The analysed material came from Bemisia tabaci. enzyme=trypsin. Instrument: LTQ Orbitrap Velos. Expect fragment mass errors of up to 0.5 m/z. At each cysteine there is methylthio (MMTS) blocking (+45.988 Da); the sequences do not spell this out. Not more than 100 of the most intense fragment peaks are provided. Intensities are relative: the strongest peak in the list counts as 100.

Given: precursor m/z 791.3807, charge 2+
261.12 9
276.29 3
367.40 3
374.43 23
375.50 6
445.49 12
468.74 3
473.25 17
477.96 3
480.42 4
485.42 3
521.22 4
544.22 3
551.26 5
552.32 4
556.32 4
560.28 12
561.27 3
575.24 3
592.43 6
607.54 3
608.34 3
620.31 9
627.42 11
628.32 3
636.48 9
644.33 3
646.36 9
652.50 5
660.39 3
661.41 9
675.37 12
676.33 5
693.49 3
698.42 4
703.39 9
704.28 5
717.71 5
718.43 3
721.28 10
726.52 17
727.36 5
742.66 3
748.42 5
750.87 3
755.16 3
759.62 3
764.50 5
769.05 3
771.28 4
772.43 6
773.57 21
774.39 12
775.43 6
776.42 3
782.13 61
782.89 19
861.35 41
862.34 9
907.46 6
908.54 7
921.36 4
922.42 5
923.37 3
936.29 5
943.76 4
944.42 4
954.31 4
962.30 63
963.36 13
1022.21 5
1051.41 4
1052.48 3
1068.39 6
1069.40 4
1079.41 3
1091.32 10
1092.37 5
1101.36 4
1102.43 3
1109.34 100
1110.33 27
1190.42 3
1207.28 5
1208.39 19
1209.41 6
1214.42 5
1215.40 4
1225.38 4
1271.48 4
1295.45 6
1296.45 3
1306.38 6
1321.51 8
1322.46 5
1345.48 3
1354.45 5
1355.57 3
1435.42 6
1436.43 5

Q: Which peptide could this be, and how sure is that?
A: MELVFTADDGQVEK
Reliability: almost certain
Could also be: none found

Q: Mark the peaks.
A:
mz,ion
276.29,y2
560.28,y5
675.37,y6
861.35,y8
962.30,y9
1109.34,y10
1208.39,y11
1321.51,y12
661.41,y12²⁺
261.12,b2
374.43,b3
473.25,b4
620.31,b5
721.28,b6
907.46,b8
1079.41,b10
944.42,y9-H2O
703.39,b6-H2O
592.43,a5
782.13,p-H2O²⁺
375.50,b3 13C
561.27,y5 13C
676.33,y6 13C
704.28,b6-H2O 13C
862.34,y8 13C
963.36,y9 13C
1110.33,y10 13C
1209.41,y11 13C
1322.46,y12 13C

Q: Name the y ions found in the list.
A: y2, y5, y6, y8, y9, y10, y11 and y12.